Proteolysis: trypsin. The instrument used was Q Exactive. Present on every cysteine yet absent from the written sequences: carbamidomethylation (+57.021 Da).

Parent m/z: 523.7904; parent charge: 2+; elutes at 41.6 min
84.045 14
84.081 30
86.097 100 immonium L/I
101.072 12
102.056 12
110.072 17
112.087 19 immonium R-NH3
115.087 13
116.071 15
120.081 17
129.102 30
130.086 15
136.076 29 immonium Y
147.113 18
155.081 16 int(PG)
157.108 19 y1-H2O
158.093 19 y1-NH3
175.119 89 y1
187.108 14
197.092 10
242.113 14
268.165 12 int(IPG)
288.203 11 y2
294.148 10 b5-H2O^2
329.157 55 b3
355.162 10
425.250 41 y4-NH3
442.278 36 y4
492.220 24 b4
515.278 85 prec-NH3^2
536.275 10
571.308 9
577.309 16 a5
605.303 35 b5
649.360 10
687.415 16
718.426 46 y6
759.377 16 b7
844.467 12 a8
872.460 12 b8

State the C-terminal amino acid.
R, that is, arginine.

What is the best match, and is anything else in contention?
* RGDYIPGLR [99%]

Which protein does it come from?
Pyruvate dehydrogenase E1 component subunit alpha (pdha1a, A0A8C4E3L1), residues 245 to 253.

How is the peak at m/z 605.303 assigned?
Peak at m/z 605.303, assigned b5: the first 5 residues (RGDYI), charge 1+.

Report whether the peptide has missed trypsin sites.
Yes, 1: after R1.